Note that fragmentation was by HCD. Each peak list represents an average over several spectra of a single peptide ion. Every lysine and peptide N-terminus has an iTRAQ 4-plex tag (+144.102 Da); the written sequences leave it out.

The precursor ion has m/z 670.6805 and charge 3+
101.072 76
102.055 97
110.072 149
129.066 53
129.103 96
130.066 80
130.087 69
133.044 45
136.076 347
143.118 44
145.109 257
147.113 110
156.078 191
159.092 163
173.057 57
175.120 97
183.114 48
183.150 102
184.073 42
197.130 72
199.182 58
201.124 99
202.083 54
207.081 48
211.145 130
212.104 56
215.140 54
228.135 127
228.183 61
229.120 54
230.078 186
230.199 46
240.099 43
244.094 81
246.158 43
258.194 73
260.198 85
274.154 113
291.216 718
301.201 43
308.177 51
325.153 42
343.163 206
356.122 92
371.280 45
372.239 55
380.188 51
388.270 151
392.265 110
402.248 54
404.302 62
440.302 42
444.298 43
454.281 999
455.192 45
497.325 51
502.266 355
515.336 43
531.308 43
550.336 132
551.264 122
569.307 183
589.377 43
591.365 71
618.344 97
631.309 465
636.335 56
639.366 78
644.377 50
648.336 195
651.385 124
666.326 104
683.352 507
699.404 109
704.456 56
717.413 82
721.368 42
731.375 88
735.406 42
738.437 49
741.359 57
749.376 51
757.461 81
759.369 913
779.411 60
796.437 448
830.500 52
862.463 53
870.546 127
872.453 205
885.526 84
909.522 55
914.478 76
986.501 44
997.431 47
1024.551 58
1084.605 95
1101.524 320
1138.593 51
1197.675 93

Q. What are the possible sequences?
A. {"EVEEQINDIINDYK": "99%"}

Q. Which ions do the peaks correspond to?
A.
454.281 → y2
759.369 → b5
291.216 → y1
683.352 → y4
631.309 → b4
796.437 → y5
502.266 → b3
136.076 → immonium Y
1101.524 → b8
145.109 → whole tag
343.163 → int. IND
872.453 → b6
230.078 → int. ND
569.307 → y3
228.135 → int. IN
274.154 → b1
666.326 → y4-17
201.124 → int. VE-28
102.055 → immonium E
731.375 → a5
101.072 → immonium Q
779.411 → y5-17
1024.551 → y7
741.359 → b5-18
909.522 → y6
229.120 → int. VE
202.083 → int. ND-28
1138.593 → y8
986.501 → b7
246.158 → a1

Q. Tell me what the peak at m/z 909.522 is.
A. Peak at m/z 909.522, assigned y6: the last 6 residues (IINDYK), charge 1+.

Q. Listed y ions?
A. y1, y2, y3, y4, y5, y6, y7 and y8.

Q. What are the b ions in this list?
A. b1, b3, b4, b5, b6, b7 and b8.